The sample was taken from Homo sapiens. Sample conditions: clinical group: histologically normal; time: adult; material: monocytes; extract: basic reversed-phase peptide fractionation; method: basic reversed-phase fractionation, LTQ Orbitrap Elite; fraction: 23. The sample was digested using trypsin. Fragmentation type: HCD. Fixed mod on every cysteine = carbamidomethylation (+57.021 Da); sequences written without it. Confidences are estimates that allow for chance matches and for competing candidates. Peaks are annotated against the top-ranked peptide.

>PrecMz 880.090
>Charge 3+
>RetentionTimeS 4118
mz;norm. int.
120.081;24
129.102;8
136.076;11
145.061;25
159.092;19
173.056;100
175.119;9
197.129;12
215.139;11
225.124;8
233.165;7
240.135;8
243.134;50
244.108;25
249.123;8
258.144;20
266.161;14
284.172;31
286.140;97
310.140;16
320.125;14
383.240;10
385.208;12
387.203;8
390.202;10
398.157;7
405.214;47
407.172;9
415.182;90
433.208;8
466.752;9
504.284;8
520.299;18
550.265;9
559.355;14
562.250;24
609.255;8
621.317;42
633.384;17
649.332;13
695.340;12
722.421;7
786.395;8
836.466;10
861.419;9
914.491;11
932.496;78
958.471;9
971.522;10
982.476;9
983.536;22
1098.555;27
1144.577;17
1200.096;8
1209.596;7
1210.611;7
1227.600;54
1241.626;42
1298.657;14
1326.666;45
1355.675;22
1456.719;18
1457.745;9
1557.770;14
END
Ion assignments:
284.172 y2
383.240 y3
520.299 y4
633.384 y5
932.496 y8
466.752 y8++
1144.577 y10
1241.626 y11
621.317 y11++
1298.657 y12
1355.675 y13
1456.719 y14
1557.770 y15
982.476 y18++
173.056 b1
286.140 b2
415.182 b3
562.250 b4
129.102 y1-H2O
266.161 y2-H2O
914.491 y8-H2O
145.061 a1
258.144 a2
215.139 int. LE-CO
225.124 int. LE-H2O
243.134 int. LE
244.108 int. GW
310.140 int. PPD
390.202 int. LEF
407.172 int. GWY
550.265 int. PSDIH
609.255 int. PPDPSD
649.332 int. PSDIHV
120.081 Imm-F
136.076 Imm-Y
159.092 Imm-W
Best hit: (+43.01)-ELEFLGWYTTGGPPDPSDIHVHK
Est. probability: 99%
PTMs: carbamylation on the N-terminus
Organism: Homo sapiens
Measured neutral mass: 2637.248 Da